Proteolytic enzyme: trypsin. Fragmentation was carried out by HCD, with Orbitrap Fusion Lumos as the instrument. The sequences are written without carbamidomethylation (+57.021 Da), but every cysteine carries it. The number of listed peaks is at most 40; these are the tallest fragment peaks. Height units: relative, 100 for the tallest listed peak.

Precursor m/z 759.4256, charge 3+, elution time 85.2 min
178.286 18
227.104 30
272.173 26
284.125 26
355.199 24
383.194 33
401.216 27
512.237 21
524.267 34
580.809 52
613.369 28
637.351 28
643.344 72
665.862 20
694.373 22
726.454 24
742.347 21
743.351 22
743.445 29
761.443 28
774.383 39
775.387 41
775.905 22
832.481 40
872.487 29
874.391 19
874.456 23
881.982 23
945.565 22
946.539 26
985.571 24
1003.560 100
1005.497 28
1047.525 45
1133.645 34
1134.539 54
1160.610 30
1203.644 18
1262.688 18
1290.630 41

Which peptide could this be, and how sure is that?
DLNNHSAPVVLLGGYIVLEPR
Posterior probability: 90%

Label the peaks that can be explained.
227.10 -> int EP, 272.17 -> y2, 355.20 -> int SAPV, 401.22 -> y3, 524.27 -> b10++, 580.81 -> b11++, 613.37 -> y5, 637.35 -> b12++, 665.86 -> b13++, 694.37 -> b14++, 726.45 -> y6, 775.91 -> b15++, 872.49 -> y7-NH3, 881.98 -> b17++, 946.54 -> y8, 1003.56 -> y9, 1047.53 -> b10, 1160.61 -> b11